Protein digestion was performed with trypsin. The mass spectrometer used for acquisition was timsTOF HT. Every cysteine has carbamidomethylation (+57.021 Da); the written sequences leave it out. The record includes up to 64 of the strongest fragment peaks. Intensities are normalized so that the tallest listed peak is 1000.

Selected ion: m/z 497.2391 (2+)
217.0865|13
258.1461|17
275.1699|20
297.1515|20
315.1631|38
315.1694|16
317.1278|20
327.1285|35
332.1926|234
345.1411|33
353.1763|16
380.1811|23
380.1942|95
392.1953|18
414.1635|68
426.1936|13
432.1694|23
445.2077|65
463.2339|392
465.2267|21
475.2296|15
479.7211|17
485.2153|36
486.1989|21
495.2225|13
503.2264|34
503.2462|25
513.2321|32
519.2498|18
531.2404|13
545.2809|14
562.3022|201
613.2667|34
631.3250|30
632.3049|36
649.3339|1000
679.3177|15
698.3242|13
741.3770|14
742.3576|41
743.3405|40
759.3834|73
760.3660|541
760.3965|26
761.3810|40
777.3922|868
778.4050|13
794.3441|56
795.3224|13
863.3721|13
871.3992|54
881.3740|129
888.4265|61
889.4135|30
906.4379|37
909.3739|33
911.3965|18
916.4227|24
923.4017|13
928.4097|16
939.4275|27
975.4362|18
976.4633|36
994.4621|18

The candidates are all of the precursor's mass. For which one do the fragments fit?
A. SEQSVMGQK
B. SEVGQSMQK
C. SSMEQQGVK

(A)
Ion types: b and y; matched: 10 for A, 3 for B and 1 for C.

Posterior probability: 99%
Fragment assignments:
y2-17 258.15
y2 275.17
y3-17 315.17
internal-MGQ 317.13
b3-18 327.13
y3 332.19
b3 345.14
y7-18^2 380.19
b4-18 414.16
b4 432.17
y8-17^2 445.21
y4 463.23
a5 503.25
b5-18 513.23
b5 531.24
y5-17 545.28
y5 562.30
y6-18 631.33
y6-17 632.30
y6 649.33
y7-18 759.38
y7-17 760.37
y7 777.39
y8-18 888.43
y8-17 889.41
y8 906.44